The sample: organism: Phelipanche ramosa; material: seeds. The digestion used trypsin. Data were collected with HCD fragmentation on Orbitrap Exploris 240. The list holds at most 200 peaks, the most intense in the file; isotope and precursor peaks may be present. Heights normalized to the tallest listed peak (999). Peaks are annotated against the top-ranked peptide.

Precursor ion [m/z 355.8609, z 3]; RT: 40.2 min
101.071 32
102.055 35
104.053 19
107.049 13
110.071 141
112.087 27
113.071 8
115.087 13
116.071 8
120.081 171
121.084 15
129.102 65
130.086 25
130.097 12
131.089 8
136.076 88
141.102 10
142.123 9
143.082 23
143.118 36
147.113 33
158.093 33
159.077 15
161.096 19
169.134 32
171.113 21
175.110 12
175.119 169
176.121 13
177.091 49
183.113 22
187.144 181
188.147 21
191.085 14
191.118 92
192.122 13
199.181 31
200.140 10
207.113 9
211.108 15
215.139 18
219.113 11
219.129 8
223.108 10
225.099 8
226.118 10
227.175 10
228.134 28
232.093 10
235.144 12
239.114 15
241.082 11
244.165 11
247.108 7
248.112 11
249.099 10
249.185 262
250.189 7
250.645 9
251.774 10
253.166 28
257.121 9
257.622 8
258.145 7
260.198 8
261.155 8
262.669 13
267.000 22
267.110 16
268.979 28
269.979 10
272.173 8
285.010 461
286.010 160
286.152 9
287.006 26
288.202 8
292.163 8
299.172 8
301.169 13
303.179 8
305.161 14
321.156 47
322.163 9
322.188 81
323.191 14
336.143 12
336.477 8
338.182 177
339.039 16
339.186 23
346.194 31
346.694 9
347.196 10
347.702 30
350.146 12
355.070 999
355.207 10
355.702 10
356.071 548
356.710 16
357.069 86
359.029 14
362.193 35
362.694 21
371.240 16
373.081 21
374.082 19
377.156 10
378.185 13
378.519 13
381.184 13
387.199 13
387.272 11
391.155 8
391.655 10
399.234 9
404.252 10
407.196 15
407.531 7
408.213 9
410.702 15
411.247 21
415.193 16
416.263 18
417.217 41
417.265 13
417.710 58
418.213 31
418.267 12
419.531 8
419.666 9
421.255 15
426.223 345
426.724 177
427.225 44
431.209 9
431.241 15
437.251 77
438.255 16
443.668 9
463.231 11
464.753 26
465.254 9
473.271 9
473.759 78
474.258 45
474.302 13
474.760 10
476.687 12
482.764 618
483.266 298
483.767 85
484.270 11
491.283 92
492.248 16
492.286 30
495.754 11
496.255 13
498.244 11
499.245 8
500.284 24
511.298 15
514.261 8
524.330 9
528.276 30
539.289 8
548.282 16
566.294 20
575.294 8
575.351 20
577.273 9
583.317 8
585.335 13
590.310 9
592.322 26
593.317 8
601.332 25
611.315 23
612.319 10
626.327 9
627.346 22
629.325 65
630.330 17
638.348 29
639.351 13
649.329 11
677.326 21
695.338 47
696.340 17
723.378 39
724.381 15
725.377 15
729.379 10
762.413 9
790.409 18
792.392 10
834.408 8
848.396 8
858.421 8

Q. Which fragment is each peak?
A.
y1 +R 175.12
y2 +Y 338.18
y3 +V 437.25
y3++ 219.13
y4 +E 566.29
y5 +E 695.34
y6++ +R 426.22
y7++ +L 482.76
b2 +TL 215.14
b3 +R 371.24
b4 +E 500.28
b4++ 250.65
b5 +E 629.33
y1-NH3 158.09
y2-NH3 321.16
y4-H2O 548.28
y5-H2O 677.33
y6-NH3 834.41
y6-H2O++ 417.22
y6-NH3++ 417.71
y7-H2O++ 473.76
b5-H2O 611.32
a2 187.14
a5 601.33
RE internal 286.15
LRE internal 399.23
REE internal 415.19
REEV internal 514.26
LREE internal 528.28
imm. E 102.06
imm. R-NH3 112.09
imm. Y 136.08
y1 isotope 176.12
a2 isotope 188.15
y2 isotope 339.19
y6-NH3++ isotope 418.21
y6++ isotope 426.72
y6++ 2nd isotope 427.23
y3 isotope 438.26
y7-H2O++ isotope 474.26
y7-H2O++ 2nd isotope 474.76
y7++ isotope 483.27
y7++ 2nd isotope 483.77
y7++ 3rd isotope 484.27
b5-H2O isotope 612.32
b5 isotope 630.33
y5 isotope 696.34

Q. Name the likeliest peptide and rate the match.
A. TLREEVYR
Est. probability: 99%
Other candidates: -

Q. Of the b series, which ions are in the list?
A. b2, b3, b4 and b5.

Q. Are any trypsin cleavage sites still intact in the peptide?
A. 1, located after R3.